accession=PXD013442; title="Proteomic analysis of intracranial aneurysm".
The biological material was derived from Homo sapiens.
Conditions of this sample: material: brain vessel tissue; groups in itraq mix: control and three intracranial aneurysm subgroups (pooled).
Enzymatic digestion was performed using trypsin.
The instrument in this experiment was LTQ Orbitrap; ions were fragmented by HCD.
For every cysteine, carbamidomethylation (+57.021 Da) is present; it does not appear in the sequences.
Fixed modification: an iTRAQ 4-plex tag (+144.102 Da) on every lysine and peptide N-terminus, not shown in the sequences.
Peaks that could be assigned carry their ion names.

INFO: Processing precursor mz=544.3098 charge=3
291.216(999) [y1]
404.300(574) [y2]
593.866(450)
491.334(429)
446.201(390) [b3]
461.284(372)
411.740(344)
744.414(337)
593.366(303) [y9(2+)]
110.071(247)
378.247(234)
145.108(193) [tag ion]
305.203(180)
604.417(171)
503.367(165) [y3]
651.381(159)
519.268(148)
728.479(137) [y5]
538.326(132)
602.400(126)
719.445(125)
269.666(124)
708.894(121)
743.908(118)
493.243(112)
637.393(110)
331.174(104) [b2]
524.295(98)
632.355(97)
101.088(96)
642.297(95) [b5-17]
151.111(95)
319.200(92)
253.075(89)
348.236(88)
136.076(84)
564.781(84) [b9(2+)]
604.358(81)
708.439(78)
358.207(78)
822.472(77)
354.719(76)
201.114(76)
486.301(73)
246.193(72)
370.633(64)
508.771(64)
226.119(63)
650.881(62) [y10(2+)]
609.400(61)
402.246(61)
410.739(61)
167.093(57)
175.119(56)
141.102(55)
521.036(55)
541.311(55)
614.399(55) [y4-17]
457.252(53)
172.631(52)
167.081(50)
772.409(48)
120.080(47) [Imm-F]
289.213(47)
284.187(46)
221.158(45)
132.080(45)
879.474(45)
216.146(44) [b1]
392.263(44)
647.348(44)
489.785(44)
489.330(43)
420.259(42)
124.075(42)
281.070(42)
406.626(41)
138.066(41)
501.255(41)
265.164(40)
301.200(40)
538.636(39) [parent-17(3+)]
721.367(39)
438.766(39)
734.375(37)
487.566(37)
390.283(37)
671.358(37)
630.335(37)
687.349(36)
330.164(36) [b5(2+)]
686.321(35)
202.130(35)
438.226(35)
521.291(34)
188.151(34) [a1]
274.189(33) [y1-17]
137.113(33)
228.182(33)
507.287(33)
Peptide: ADDGRPFPQVIK (99%)
Modifications: only the fixed ones
Error: -0.4 ppm
Cleavages seen: 8 of 11
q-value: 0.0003
Source protein: Fructose-bisphosphate aldolase A (ALDOA, P04075)
Location: 88-99
Order taken from the database: G4-R5, P6-F7, P8-Q9